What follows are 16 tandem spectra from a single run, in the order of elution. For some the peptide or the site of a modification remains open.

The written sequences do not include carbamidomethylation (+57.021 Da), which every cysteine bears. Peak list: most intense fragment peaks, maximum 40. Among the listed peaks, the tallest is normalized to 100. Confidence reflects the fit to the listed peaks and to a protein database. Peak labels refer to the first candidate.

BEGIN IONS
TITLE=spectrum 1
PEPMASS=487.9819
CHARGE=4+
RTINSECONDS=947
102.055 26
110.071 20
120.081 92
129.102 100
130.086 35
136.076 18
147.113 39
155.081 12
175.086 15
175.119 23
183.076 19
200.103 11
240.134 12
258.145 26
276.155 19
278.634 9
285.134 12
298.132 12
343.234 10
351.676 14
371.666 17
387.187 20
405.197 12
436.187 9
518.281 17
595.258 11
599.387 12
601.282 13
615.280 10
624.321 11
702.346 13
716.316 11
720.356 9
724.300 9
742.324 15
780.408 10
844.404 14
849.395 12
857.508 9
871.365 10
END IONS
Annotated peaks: {"y1 +K": 147.113, "y2 +E": 276.155, "y3 +E": 405.197, "y4 +I": 518.281, "y5 +W(+15.99)": 720.356, "y6 +E": 849.395, "y14+++": 601.282, "b2 +FH": 285.134, "b4++ +RD": 278.634, "b6 +AD": 742.324, "b6++": 371.666, "b7 +E": 871.365, "b7++": 436.187, "b10++ +TKE": 615.280, "b11++ +W(+15.99)": 716.316, "y1-H2O": 129.102, "y1-NH3": 130.086, "y2-H2O": 258.145, "y3-H2O": 387.187, "y5-H2O": 702.346, "y5-H2O++": 351.676, "immonium E": 102.055, "immonium H": 110.071, "immonium F": 120.081}
Proposed peptides:
1. FHRDADETKEW(+15.99)IEEK [strong, 90%]
Intensity explained: 73% | Bond coverage: 11 of 14 | Precursor neutral mass: 1947.898 Da

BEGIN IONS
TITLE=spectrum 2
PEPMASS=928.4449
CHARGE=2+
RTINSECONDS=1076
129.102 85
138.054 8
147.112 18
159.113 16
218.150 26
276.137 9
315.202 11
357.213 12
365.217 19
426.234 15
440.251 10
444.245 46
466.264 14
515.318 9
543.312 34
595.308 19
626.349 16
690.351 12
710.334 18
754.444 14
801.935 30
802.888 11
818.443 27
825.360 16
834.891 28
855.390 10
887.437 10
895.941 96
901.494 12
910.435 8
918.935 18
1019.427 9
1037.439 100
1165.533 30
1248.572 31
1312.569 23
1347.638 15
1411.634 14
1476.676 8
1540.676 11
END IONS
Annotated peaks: {"y1 +K": 147.112, "y2 +A": 218.150, "y3 +F": 365.217, "y4 +T": 466.264, "y5 +E": 595.308, "y6 +D": 710.334, "y7 +D": 825.360, "y9 +PD": 1037.439, "y10 +K": 1165.533, "y11 +M(+15.99)": 1312.569, "y12 +V": 1411.634, "y13 +E": 1540.676, "y14++ +K": 834.891, "b3 +SVK": 315.202, "b4 +E": 444.245, "b5 +V": 543.312, "b6 +M(+15.99)": 690.351, "b7 +K": 818.443, "y1-H2O": 129.102, "y9-H2O": 1019.427, "y11-CH4SO": 1248.572, "y12-CH4SO": 1347.638, "y13-CH4SO": 1476.676, "y14-CH4SO++": 802.888, "b4-H2O": 426.234, "b6-CH4SO": 626.349, "b7-CH4SO": 754.444, "a2": 159.113, "a5": 515.318, "precursor-CH4SO++": 895.941, "precursor-H2O++": 918.935, "internal-M(+15.99)K": 276.137, "internal-VKE": 357.213}
Proposed peptides:
1. SVKEVM(+15.99)KPDDDETFAK via the M+1 peak [very strong, 99%]
Intensity explained: 90% | Bond coverage: 13 of 15 | Precursor neutral mass: 1854.875 Da (M+1 peak)

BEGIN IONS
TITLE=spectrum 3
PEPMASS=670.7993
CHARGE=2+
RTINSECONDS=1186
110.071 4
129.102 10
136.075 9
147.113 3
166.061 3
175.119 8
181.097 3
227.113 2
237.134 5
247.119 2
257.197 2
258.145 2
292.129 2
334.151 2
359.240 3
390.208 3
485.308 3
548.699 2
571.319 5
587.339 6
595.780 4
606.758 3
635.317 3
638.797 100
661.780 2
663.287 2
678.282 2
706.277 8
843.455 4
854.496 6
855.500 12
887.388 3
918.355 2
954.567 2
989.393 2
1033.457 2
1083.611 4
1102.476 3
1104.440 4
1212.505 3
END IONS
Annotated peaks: {"y1 +R": 175.119, "y3 +AL": 359.240, "y5 +M(+15.99)E": 635.317, "b5": 706.277, "y5-CH4SO": 571.319, "y8-CH4SO": 1033.457, "b2-NH3": 227.113, "b7-CH4SO": 918.355, "b8-CH4SO": 989.393, "b9-CH4SO": 1102.476, "a5": 678.282, "precursor-CH4SO++": 638.797, "precursor-H2O++": 661.780}
Proposed peptides:
1. SREW(+31.99)DM(+15.99)EALR [weak, 40%]
2. something unlisted [weak, 60%]
Precursor neutral mass: 1339.584 Da

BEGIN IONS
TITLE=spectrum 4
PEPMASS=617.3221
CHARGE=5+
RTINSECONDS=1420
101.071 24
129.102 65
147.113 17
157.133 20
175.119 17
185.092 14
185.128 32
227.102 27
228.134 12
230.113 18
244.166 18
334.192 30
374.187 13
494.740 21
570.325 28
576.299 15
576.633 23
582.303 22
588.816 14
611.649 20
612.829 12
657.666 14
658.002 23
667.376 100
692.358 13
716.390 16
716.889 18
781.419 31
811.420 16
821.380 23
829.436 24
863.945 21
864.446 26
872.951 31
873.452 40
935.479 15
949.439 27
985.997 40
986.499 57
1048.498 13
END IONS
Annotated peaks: {"y1 +K": 147.113, "y2 +P": 244.166, "y5 +PTQ": 570.325, "y6 +P": 667.376, "y6++": 334.192, "y7 +N": 781.419, "b13++": 716.390, "b15++ +PE": 829.436, "b16++ +S": 872.951, "b16+++": 582.303, "b18++ +PE": 985.997, "b18+++": 657.666, "y1-H2O": 129.102, "y4-H2O++": 228.134, "b16-H2O++": 863.945, "b16-NH3++": 864.446, "internal-SP": 185.092, "internal-EP": 227.102, "internal-TQ": 230.113, "immonium Q": 101.071, "b18+++ 13C": 658.002, "b13++ 13C": 716.889, "b16++ 13C": 873.452, "b18++ 13C": 986.499}
Proposed peptides:
1. KPISSIHAREPQSPESPEVTQNPPTQPK via the M+3 peak [moderate, 80%]
2. KPISSIHAREPQSPESPEVTQ(+0.98)NPPTQPK via the M+2 peak [very weak, 5%]
Precursor neutral mass: 3081.574 Da (M+3 peak)

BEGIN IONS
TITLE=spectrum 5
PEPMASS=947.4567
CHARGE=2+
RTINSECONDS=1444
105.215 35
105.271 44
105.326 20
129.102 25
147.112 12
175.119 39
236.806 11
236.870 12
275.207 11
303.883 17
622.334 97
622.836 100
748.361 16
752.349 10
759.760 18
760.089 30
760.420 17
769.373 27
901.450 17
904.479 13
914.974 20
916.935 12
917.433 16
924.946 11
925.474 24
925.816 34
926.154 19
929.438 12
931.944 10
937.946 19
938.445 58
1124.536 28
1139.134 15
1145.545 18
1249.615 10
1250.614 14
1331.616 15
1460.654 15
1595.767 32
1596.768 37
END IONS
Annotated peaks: {"y1 +R": 175.119, "y6": 769.373, "y9 +TFQ": 1145.545, "y11 +GE": 1331.616, "y12 +E": 1460.654, "b6": 748.361, "b9 +TFQ": 1124.536, "y6-NH3": 752.349, "precursor-H2O++": 937.946, "precursor-NH3++": 938.445}
Proposed peptides:
1. LYREGETFQPHCSIR via the M+1 peak [strong, 90%]
Intensity explained: 25% | Bond coverage: 5 of 14 | Precursor neutral mass: 1892.899 Da (M+1 peak)

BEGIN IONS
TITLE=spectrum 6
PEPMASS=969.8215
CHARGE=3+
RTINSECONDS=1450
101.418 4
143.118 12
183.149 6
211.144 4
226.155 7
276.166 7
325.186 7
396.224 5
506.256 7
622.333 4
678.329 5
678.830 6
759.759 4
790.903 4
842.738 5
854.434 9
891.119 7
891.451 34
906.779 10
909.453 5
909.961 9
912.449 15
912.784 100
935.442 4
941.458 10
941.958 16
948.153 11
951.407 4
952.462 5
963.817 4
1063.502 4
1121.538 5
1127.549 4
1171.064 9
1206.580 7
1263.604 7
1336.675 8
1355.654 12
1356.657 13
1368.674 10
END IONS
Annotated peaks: {"y2 +TR": 276.166, "y4 +TE": 506.256, "y8": 935.442, "y10 +SV": 1121.538, "y12 +PH": 1355.654, "y12++": 678.329, "y14++ +PK": 790.903, "y17++ +GPM(+15.99)": 941.458, "y19++ +Q(+0.98)D": 1063.502, "y20++ +K": 1127.549, "y21++ +S": 1171.064, "y22++ +A": 1206.580, "y23++ +N": 1263.604, "y25++ +PL": 1368.674, "y25+++": 912.784, "y25-CH4SO++": 1336.675, "a2": 143.118, "precursor-CH4SO+++": 948.153, "precursor-NH3+++": 963.817, "internal-PLN": 325.186, "internal-PLNA": 396.224, "y12++ 13C": 678.830, "y17++ 13C": 941.958, "y12 13C": 1356.657}
Proposed peptides:
1. AVPLNASKQ(+0.98)DGPM(+15.99)PKPHSVSLNDTETR via the M+1 peak [strong, 85%]
2. something unlisted [very weak, 15%]
Intensity explained: 67% | Bond coverage: 13 of 26 | Precursor neutral mass: 2906.443 Da (M+1 peak)

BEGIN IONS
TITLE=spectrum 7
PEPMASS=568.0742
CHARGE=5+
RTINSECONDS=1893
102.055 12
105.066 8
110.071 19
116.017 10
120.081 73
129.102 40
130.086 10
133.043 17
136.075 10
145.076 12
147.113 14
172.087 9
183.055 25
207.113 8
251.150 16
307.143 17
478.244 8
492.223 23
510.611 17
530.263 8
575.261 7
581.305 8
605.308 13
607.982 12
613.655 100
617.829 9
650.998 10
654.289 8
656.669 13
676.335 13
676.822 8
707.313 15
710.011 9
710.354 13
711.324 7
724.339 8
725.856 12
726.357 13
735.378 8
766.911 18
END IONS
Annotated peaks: {"y1 +K": 147.113, "y2 +C": 307.143, "y4 +GQ": 492.223, "y5 +I": 605.308, "y13+++": 510.611, "y15+++ +PD": 581.305, "y16+++ +P": 613.655, "y17+++ +E": 656.669, "y18+++ +C": 710.011, "b3 +KYW": 478.244, "b5 +ND": 707.313, "y1-H2O": 129.102, "y1-NH3": 130.086, "b4-NH3": 575.261, "immonium E": 102.055, "immonium C(cam)": 133.043, "immonium Y": 136.075}
Proposed peptides:
1. KYWNDCEPPDSRRPSEIVIGQCK via the M+2 peak [strong, 90%]
Intensity explained: 50% | Bond coverage: 10 of 22 | Precursor neutral mass: 2835.335 Da (M+2 peak)

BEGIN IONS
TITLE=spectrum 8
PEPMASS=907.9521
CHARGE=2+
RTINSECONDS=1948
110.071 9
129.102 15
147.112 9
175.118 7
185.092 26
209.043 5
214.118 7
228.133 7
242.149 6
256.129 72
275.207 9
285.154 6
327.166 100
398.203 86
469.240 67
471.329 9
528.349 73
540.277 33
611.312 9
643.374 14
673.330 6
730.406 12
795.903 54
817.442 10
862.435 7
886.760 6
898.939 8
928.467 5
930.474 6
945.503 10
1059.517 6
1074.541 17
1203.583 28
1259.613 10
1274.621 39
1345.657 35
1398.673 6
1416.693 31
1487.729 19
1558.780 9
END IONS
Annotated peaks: nothing assigned
Proposed peptides: no confident match
Precursor neutral mass: 1813.890 Da

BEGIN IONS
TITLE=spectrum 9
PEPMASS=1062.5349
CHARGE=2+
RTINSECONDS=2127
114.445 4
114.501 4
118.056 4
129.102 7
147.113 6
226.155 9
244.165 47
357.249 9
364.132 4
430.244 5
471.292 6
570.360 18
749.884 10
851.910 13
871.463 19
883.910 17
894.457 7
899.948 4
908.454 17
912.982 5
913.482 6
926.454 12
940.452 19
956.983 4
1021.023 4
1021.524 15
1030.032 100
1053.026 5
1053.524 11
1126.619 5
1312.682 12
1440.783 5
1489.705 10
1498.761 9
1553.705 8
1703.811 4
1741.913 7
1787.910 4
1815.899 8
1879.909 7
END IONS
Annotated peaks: {"y1 +K": 147.113, "y2 +P": 244.165, "y3 +L": 357.249, "y4 +N": 471.292, "y5 +V": 570.360, "y10": 1126.619, "y12 +GE": 1312.682, "y13 +K": 1440.783, "y16 +PGF": 1741.913, "y16++": 871.463, "b14": 1553.705, "b16++ +VN": 883.910, "b17 +L": 1879.909, "b17++": 940.452, "y1-H2O": 129.102, "y2-H2O": 226.155, "b3-H2O": 364.132, "b14-CH4SO": 1489.705, "b17-CH4SO": 1815.899, "precursor-CH4SO++": 1030.032, "precursor-H2O++": 1053.026, "precursor-NH3++": 1053.524, "internal-PGFK": 430.244}
Proposed peptides:
1. FSM(+15.99)PGFKGEGREVDVNLPK via the M+1 peak [very strong, 99%]
Intensity explained: 74% | Bond coverage: 9 of 18 | Precursor neutral mass: 2123.055 Da (M+1 peak)

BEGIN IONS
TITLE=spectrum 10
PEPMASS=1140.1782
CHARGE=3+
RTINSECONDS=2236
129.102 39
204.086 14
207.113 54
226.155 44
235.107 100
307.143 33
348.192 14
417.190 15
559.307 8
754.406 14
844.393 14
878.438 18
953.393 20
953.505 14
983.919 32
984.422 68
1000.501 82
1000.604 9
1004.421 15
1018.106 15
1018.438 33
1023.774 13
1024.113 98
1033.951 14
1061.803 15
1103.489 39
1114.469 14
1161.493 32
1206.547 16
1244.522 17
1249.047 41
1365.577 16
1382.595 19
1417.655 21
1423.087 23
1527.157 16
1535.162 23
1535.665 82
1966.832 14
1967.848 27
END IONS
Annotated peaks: {"y2 +CK": 307.143, "y7": 953.393, "y9 +HA": 1161.493, "y11 +KQ": 1417.655, "y15": 1966.832, "y15++": 983.919, "y24++": 1535.162, "y24+++": 1023.774, "b2 +SF": 235.107, "b3 +I": 348.192, "y1-H2O": 129.102, "y3-H2O": 417.190, "a2": 207.113, "y15++ 13C": 984.422, "y24+++ 13C": 1024.113, "y24++ 13C": 1535.665, "y15 13C": 1967.848}
Proposed peptides:
1. SFIPKDNQNFCVPCYEKQHAMQCVQCK via the M+2 peak [weak, 50%]
2. SFIPKDNQN(+0.98)FCVPCYEKQHAMQCVQCK via the M+1 peak [very weak, 25%]
3. SFIPKDN(+0.98)QNFCVPCYEKQHAMQCVQCK via the M+1 peak [very weak, 10%]
4. something unlisted [very weak, 15%]
Precursor neutral mass: 3417.513 Da (M+2 peak)

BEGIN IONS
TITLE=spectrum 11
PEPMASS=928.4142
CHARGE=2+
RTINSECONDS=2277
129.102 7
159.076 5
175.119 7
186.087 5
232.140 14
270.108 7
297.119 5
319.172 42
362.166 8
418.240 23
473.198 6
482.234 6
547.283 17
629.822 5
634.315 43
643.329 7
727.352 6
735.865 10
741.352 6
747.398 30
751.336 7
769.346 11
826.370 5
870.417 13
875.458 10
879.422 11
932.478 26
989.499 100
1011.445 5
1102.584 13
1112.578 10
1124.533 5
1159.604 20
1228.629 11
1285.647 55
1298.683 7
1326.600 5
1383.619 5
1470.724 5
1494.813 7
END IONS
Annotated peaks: {"y1 +R": 175.119, "y2 +G": 232.140, "y3 +S": 319.172, "y4 +V": 418.240, "y5 +E": 547.283, "y6 +S": 634.315, "y7 +L": 747.398, "y8 +Q": 875.458, "y9 +G": 932.478, "y10 +G": 989.499, "y11 +L": 1102.584, "y12 +G": 1159.604, "y13 +S(+79.97)": 1326.600, "y14 +G": 1383.619, "b2 +AS": 159.076, "b5 +EGQ": 473.198, "y13-H3PO4": 1228.629, "y14-H3PO4": 1285.647, "y14-H3PO4++": 643.329, "y16-H3PO4": 1470.724, "y16-H3PO4++": 735.865, "b3-H2O": 270.108, "b9-H3PO4": 769.346, "b10-H3PO4": 826.370, "b12-H3PO4": 1011.445, "b13-H3PO4": 1124.533, "precursor-H3PO4++": 879.422, "internal-GQ": 186.087}
Proposed peptides:
1. ASEGQGS(+79.97)GLGGQLSEVSGR [very strong, 99%]
Intensity explained: 85% | Bond coverage: 15 of 18 | Precursor neutral mass: 1854.814 Da

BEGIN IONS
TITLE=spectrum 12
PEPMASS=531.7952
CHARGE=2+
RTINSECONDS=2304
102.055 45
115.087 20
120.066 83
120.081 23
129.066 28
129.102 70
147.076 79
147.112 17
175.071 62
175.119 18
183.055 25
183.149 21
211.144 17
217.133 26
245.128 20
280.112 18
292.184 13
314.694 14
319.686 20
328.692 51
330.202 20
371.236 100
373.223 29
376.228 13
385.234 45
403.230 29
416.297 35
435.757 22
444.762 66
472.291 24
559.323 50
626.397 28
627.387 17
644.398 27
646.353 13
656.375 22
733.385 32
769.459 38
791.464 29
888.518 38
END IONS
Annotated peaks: {"y1 +T": 120.066, "y3 +PL": 330.202, "y6 +KVS": 644.398, "y7 +F": 791.464, "y8 +P": 888.518, "y8++": 444.762, "b2 +SS": 175.071, "b6": 646.353, "b7 +S": 733.385, "y1-H2O": 102.055, "y8-H2O++": 435.757, "a2": 147.076, "internal-PL-CO": 183.149, "internal-PL": 211.144, "internal-PF-CO": 217.133, "internal-PF": 245.128, "internal-PFK": 373.223, "internal-PFKV": 472.291, "internal-PFKVS": 559.323, "internal-PFKVSP": 656.375, "immonium F": 120.081}
Proposed peptides:
1. SSPFKVSPLT [very strong, 99%]
Intensity explained: 55% | Bond coverage: 6 of 9 | Precursor neutral mass: 1061.576 Da | Specificity: one end was not made by the enzyme

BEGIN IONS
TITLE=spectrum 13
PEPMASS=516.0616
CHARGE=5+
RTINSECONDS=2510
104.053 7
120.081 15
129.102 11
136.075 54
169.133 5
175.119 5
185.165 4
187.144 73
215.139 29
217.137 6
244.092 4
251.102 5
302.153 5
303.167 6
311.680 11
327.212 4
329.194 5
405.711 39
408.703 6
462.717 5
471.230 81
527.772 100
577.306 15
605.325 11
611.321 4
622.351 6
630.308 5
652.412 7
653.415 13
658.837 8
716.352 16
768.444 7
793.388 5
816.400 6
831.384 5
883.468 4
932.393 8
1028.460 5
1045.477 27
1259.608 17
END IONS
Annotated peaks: {"y1 +R": 175.119, "y5": 622.351, "y5++": 311.680, "y7++ +GM": 405.711, "y8++ +M": 471.230, "y9++ +I": 527.772, "y10++ +V": 577.306, "y11++ +Y": 658.837, "y12++ +D": 716.352, "b2 +TI": 215.139, "b12": 1259.608, "b12++": 630.308, "y5-NH3": 605.325, "y5-NH3++": 303.167, "y7-NH3": 793.388, "y8-NH3++": 462.717, "a2": 187.144, "internal-EN": 244.092, "internal-IMG": 302.153, "immonium M": 104.053, "immonium Y": 136.075}
Proposed peptides:
1. TIIDKSSENGVDYVIMGMPHRGR via the M+1 peak [strong, 90%]
Intensity explained: 77% | Bond coverage: 9 of 22 | Precursor neutral mass: 2575.272 Da (M+1 peak)

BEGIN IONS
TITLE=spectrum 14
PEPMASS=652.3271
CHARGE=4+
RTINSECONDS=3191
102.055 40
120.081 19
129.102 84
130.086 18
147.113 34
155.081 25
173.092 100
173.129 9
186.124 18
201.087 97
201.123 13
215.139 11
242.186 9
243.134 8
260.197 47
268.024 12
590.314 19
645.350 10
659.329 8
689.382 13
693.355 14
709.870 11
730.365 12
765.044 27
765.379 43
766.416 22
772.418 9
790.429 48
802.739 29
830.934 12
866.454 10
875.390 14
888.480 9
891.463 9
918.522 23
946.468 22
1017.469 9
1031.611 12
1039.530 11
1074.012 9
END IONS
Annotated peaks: {"y1 +K": 147.113, "y2 +L": 260.197, "y5 +TNN(+0.98)": 590.314, "y6 +V": 689.382, "y7 +T": 790.429, "y8 +K": 918.522, "y9 +L": 1031.611, "y11++ +EE": 645.350, "y12++ +E": 709.870, "y13++ +L": 766.416, "y14++ +E": 830.934, "y15++ +A": 866.454, "y16++ +C": 946.468, "y20+++": 765.044, "y21+++ +L": 802.739, "b2 +AE": 201.087, "b8": 875.390, "y1-H2O": 129.102, "y1-NH3": 130.086, "y2-H2O": 242.186, "y7-H2O": 772.418, "a2": 173.092, "internal-LS-CO": 173.129, "internal-GK": 186.124, "internal-LS": 201.123, "internal-EL-CO": 215.139, "internal-EL": 243.134, "immonium E": 102.055, "y20+++ 13C": 765.379}
Proposed peptides:
1. AELSEGKCAELEEELKTVTNN(+0.98)LK [strong, 85%]
2. AELSEGKCAELEEELKTVTN(+0.98)NLK [very weak, 15%]
Intensity explained: 86% | Bond coverage: 15 of 22 | Precursor neutral mass: 2605.279 Da

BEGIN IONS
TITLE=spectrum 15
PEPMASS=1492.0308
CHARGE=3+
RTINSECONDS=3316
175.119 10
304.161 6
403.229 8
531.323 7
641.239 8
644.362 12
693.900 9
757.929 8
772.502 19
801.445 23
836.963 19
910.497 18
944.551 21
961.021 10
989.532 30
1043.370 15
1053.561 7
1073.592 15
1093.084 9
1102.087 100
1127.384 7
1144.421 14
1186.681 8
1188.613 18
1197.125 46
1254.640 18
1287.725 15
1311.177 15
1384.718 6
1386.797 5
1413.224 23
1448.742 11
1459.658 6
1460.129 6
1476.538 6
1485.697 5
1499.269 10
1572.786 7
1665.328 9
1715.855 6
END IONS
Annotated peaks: {"y1 +R": 175.119, "y2 +E": 304.161, "y3 +V": 403.229, "y4 +K": 531.323, "y6 +KL": 772.502, "y8 +GD": 944.551, "y9 +E": 1073.592, "y10 +L": 1186.681, "y11 +T": 1287.725, "y11++": 644.362, "y12 +V": 1386.797, "y12++": 693.900, "y13++ +Q": 757.929, "y14++ +S": 801.445, "y15++ +A": 836.963, "y16++ +F": 910.497, "y17++ +T": 961.021, "y18++ +G": 989.532, "y19++ +Q": 1053.561, "y20++ +P": 1102.087, "y21++ +W(+3.99)": 1197.125, "y22++ +D": 1254.640, "y23++ +L": 1311.177, "y24++ +F": 1384.718, "y25++ +G": 1413.224, "y26++ +A": 1448.742, "y27++ +T": 1499.269, "y20-H2O++": 1093.084, "y21-NH3++": 1188.613, "b6-NH3": 641.239, "b9-NH3": 1043.370, "b10-NH3": 1144.421}
Proposed peptides:
1. QAIDDDCNQTGQMTAGFLDW(+3.99)PQGTFASQVTLEGDKLKVER [strong, 90%]
Intensity explained: 91% | Bond coverage: 25 of 39 | Precursor neutral mass: 4473.071 Da

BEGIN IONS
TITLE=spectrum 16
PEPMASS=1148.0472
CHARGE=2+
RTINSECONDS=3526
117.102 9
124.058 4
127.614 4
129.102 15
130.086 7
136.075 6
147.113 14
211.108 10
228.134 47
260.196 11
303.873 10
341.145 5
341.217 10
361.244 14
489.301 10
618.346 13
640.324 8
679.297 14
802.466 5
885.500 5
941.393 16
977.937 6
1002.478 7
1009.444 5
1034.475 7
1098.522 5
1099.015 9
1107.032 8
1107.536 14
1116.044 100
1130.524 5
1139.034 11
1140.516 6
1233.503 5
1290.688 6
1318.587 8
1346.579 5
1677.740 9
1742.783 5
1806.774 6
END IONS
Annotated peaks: {"y1 +K": 147.113, "y2 +I": 260.196, "y3 +T": 361.244, "y4 +Q": 489.301, "y5 +E": 618.346, "y7 +AI": 802.466, "y16++": 977.937, "y17++ +L": 1034.475, "y18++ +Q": 1098.522, "b2 +VQ": 228.134, "b3 +L": 341.217, "b6 +SND(+21.98)": 679.297, "b8 +FD": 941.393, "b10 +EY": 1233.503, "b11 +I": 1346.579, "b14 +M(+15.99)AI": 1677.740, "b15 +E": 1806.774, "y1-H2O": 129.102, "y1-NH3": 130.086, "y8-CH4SO": 885.500, "y11-CH4SO": 1290.688, "y17-CH4SO++": 1002.478, "b2-NH3": 211.108, "b15-CH4SO": 1742.783, "a11": 1318.587, "precursor-CH4SO++": 1116.044, "precursor-H2O++": 1139.034, "immonium Y": 136.075, "y18++ 13C": 1099.015}
Proposed peptides:
1. VQLSNDFDEYIM(+15.99)AIEQTIK with a sodium ion in place of a proton (+21.982 Da) (unlocalised) [strong, 90%]
Precursor neutral mass: 2294.080 Da

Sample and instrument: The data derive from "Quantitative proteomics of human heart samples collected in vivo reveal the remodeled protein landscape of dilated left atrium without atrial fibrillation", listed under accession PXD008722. This one is from Homo sapiens. Experimental condition: material: right atrium biopsy; clinical group: mitral valve regurgitation; fraction: 2. The peptides come from proteins digested with trypsin. Peptides were fragmented with HCD and the spectra were recorded on Q Exactive.